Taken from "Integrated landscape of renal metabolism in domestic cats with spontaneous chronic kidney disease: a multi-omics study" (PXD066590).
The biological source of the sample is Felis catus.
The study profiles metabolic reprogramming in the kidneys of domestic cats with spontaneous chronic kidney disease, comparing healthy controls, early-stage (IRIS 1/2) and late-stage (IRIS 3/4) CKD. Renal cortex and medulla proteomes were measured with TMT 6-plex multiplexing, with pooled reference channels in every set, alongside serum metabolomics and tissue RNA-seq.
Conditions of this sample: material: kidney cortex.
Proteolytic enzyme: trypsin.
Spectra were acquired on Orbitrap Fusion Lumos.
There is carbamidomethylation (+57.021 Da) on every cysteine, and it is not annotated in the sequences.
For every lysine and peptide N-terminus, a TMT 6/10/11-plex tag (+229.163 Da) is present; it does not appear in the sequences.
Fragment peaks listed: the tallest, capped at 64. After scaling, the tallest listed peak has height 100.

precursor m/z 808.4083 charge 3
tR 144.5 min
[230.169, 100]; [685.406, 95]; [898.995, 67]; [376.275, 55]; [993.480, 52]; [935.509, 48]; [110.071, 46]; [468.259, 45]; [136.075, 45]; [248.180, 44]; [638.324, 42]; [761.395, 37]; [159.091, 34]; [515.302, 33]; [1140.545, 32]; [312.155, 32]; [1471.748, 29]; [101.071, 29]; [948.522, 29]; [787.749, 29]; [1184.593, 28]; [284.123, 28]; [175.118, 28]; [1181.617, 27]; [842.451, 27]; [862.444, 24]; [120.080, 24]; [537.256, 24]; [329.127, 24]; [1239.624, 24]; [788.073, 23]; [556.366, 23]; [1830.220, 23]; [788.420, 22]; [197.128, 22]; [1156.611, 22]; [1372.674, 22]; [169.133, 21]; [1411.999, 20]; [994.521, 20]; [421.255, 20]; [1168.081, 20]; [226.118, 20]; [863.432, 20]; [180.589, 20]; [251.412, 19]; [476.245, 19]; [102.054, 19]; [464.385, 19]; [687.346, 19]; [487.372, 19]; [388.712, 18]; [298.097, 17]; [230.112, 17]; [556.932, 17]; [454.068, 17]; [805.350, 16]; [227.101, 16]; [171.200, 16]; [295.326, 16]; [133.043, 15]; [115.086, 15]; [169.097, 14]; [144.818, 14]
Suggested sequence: VINEPGESEVFMTPQDFVR
Reliability: 99%
Modifications: only the fixed ones | Calculated mass: 2422.2042 Da | Cleavages seen: 9 of 18 | Source protein: Calcium uptake protein 1, mitochondrial (MICU1, A0ABI7YG25) | Species: Felis catus | Neutral mass: 2422.203 Da | Order not shown by the fragments: V1-N3, P5-E9, P14-D16, F17-V18
Fragment annotation:
[230.169, 100] tag ion; [685.406, 95] b4; [898.995, 67] ?; [376.275, 55] ?; [993.480, 52] y8; [935.509, 48] ?; [110.071, 46] ?; [468.259, 45] ?; [136.075, 45] ?; [248.180, 44] ?; [638.324, 42] ?; [761.395, 37] y6; [159.091, 34] ?; [515.302, 33] ?; [1140.545, 32] y9; [312.155, 32] ?; [1471.748, 29] ?; [101.071, 29] imm. Q; [948.522, 29] ?; [787.749, 29] ?; [1184.593, 28] b9; [284.123, 28] int EPG; [175.118, 28] y1; [1181.617, 27] ?; [842.451, 27] ?; [862.444, 24] y7; [120.080, 24] imm. F; [537.256, 24] ?; [329.127, 24] ?; [1239.624, 24] y10; [788.073, 23] ?; [556.366, 23] b3; [1830.220, 23] ?; [788.420, 22] ?; [197.128, 22] ?; [1156.611, 22] ?; [1372.674, 22] ?; [169.133, 21] ?; [1411.999, 20] ?; [994.521, 20] ?; [421.255, 20] y3; [1168.081, 20] ?; [226.118, 20] ?; [863.432, 20] ?; [180.589, 20] ?; [251.412, 19] ?; [476.245, 19] ?; [102.054, 19] imm. E; [464.385, 19] ?; [687.346, 19] ?; [487.372, 19] ?; [388.712, 18] ?; [298.097, 17] ?; [230.112, 17] ?; [556.932, 17] ?; [454.068, 17] ?; [805.350, 16] ?; [227.101, 16] ?; [171.200, 16] ?; [295.326, 16] ?; [133.043, 15] ?; [115.086, 15] ?; [169.097, 14] ?; [144.818, 14] ?